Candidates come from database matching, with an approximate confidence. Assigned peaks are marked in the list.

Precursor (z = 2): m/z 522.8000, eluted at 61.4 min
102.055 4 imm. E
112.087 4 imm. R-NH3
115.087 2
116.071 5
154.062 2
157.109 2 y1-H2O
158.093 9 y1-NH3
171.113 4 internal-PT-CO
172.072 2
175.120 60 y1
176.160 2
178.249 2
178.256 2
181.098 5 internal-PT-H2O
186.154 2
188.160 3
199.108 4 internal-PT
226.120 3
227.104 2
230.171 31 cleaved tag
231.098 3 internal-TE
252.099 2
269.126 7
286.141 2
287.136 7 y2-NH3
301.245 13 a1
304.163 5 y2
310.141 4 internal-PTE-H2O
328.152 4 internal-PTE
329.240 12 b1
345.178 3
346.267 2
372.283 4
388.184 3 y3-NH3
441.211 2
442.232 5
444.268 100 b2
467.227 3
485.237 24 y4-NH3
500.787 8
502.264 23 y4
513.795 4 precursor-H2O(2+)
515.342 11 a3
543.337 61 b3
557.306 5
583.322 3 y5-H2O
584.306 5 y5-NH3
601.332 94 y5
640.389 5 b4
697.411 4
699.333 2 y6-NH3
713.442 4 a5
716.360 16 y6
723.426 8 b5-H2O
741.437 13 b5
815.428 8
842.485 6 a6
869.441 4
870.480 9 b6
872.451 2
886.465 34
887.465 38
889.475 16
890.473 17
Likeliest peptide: [TMT6plex]-VDVPTER [confident, 99%]
Modifications: a TMT 6/10/11-plex tag on the N-terminus
Molecular formula: C42[13C]4H78N11[15N]O15
Precursor mass error: +3.9 ppm
Share of listed intensity explained: 74%
Backbone bonds with an ion: 6 of 6
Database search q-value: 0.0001
Protein's organism: Desulfitobacterium hafniense

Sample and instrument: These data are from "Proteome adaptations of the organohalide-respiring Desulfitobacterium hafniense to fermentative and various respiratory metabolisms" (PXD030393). The origin of the sample is Desulfitobacterium hafniense DCB-2. Sample conditions: strain: DCB-2; material: cells; extract: OFF-Gel peptide fraction; fraction: 01. The peptides come from proteins digested with trypsin. Recorded with HCD fragmentation (instrument: Orbitrap Fusion Lumos).